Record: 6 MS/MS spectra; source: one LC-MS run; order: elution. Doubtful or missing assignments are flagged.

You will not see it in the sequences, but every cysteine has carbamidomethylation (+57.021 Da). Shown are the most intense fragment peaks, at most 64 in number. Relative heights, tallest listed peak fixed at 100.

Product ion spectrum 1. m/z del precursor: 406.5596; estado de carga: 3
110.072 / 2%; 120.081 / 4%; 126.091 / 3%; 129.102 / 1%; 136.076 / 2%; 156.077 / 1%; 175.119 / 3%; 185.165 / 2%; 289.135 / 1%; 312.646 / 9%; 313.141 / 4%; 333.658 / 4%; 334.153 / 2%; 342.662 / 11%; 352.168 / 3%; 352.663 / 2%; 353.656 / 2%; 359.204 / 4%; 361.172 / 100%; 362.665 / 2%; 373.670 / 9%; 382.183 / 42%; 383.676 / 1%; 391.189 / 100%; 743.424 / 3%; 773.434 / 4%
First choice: unknown

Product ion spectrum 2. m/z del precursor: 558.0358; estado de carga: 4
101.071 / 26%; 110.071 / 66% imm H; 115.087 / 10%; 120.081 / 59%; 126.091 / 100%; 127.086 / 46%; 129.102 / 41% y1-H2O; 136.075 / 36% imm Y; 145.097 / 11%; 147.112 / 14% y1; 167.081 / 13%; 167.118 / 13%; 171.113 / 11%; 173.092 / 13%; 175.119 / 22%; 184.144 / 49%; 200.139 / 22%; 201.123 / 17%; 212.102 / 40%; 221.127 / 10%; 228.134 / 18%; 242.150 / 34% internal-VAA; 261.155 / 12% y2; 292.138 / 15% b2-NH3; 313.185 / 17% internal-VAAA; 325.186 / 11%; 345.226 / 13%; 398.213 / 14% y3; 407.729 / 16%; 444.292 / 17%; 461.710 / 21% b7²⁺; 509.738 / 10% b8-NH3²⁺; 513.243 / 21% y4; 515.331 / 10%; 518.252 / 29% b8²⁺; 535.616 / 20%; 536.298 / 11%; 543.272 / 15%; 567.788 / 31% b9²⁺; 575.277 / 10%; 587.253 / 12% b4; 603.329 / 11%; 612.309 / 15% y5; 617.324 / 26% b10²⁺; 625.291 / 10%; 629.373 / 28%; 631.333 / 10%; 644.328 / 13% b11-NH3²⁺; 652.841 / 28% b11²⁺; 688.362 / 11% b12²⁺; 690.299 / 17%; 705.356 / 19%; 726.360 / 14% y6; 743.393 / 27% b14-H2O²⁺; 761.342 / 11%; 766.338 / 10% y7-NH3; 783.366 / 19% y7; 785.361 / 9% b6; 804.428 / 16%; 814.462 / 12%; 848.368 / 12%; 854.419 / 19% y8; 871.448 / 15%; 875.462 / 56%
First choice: K(+43.01)HYDPTHLVVAAAGNVDHNK (0.85)
Elemental formula: C97H149N31O30; Cleavages seen: 15 of 19; Protein's organism: Streptomyces coelicolor

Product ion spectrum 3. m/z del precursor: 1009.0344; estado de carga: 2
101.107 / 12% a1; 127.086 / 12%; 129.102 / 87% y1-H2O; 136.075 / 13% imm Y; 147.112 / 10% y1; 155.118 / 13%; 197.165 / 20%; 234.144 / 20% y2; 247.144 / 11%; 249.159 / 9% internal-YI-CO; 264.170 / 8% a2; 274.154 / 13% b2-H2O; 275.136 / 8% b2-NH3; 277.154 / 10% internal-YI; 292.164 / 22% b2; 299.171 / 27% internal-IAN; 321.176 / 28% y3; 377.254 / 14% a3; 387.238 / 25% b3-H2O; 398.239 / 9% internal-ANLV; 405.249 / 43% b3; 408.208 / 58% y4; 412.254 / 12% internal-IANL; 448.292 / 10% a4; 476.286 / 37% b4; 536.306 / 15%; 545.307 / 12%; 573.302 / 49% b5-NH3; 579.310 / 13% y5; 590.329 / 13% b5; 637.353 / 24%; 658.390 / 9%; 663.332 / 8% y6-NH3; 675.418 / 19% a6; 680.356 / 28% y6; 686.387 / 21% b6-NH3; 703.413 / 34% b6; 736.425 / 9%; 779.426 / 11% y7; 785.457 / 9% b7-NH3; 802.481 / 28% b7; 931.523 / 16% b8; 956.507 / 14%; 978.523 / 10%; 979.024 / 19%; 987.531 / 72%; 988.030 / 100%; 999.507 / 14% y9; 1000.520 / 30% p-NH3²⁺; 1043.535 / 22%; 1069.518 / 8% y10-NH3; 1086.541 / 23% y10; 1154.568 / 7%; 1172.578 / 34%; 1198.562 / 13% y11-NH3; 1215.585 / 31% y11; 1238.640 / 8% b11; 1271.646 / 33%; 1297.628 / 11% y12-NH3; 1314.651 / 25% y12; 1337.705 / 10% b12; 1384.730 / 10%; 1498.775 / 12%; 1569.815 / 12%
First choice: KYIANLVESGYVTK(+43.01)SSSK (0.90)
Elemental formula: C89H145N23O30; Cleavages seen: 15 of 17; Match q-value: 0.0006; Protein's organism: Streptomyces coelicolor

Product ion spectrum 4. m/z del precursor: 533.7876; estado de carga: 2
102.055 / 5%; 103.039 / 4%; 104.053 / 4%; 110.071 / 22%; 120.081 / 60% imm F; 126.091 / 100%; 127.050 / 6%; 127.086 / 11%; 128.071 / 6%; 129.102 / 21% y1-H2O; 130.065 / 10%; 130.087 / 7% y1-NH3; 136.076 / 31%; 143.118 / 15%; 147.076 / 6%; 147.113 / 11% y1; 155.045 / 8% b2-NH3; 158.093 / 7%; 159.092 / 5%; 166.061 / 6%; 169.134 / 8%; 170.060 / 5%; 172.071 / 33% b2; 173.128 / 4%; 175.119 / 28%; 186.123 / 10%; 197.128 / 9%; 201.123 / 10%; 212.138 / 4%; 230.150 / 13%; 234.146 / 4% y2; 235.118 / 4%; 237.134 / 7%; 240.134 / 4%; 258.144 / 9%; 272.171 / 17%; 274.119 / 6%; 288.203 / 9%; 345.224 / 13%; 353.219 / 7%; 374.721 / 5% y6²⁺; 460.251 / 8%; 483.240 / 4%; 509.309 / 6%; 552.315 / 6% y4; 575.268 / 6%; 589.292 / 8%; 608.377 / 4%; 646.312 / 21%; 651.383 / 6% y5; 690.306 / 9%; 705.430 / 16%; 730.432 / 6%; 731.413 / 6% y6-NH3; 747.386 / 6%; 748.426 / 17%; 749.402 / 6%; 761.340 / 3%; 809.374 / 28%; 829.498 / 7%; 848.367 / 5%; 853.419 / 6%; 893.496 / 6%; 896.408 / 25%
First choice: GNFPVFK(+43.01)SK (0.70)

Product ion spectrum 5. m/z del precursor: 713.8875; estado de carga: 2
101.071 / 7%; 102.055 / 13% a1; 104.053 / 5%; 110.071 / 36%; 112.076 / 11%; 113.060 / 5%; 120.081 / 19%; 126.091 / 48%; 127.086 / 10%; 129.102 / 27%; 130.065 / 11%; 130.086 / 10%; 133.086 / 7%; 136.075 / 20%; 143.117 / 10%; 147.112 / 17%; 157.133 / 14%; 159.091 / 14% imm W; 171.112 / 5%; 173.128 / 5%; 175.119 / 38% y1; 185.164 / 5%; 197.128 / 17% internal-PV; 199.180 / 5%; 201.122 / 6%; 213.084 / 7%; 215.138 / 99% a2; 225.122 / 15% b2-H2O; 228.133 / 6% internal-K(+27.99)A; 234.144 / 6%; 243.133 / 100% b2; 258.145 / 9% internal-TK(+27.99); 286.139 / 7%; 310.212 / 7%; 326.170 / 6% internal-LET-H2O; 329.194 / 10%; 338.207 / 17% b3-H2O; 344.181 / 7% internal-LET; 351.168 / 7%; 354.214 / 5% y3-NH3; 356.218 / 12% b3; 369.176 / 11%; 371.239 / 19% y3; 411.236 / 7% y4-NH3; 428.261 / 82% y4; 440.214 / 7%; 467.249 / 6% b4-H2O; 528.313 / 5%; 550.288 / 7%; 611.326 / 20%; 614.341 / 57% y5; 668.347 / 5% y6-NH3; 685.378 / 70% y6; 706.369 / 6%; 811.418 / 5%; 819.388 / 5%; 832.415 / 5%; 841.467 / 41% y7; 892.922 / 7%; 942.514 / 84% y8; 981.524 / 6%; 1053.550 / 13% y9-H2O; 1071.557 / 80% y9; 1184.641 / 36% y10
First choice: ELLETK(+27.99)AWGPVR (0.90)
Elemental formula: C65H103N17O19; Cleavages seen: 9 of 11; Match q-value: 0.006; Protein's organism: Streptomyces coelicolor

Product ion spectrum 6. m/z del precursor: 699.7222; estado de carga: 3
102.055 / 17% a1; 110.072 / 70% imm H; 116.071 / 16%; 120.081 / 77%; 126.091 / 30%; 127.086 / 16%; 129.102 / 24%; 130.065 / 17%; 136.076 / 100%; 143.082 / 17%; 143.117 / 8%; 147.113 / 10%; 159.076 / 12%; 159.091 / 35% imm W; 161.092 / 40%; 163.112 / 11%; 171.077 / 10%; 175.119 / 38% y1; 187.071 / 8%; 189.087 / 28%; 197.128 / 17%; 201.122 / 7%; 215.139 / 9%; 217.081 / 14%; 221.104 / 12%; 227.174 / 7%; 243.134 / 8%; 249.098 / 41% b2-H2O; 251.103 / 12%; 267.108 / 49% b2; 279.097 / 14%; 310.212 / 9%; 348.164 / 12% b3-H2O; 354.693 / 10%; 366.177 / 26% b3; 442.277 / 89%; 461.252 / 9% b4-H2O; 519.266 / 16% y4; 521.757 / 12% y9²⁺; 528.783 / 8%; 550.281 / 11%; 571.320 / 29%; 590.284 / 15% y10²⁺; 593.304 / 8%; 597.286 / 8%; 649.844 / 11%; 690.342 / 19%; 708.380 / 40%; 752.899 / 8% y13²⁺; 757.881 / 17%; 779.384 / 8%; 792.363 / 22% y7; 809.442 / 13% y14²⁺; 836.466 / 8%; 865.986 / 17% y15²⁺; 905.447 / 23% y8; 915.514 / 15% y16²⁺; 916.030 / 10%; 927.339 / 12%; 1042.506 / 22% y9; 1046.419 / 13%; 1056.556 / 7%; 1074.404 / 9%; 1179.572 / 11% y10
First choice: EHVLLLLVHHIASDAWSR via the M+1 peak (0.99)
Elemental formula: C96H150N28O25; Cleavages seen: 10 of 17

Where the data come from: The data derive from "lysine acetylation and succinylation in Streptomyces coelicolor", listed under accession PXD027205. The sample was taken from Streptomyces coelicolor. The study maps lysine acetylation and succinylation in Streptomyces coelicolor and tests how deleting the sirtuin-type deacylases CobB1 and CobB2 changes them. Wild type was profiled for the acetylome, and wild type, ∆SccobB1 and ∆SccobB2 were quantified in three biological replicates after antibody enrichment of acetylated or succinylated peptides. Mycelium from TSB with 50 mM glucose was lysed in urea buffer with deacetylase inhibitors, TCA-precipitated and trypsin-digested. Acetyl- or succinyl-lysine peptides were enriched with antibody beads and run by nanoLC-MS/MS, data-dependent top 20, on a Q Exactive Orbitrap. Protein digestion was performed with trypsin. Instrument = Q Exactive HF-X; fragmentation = HCD.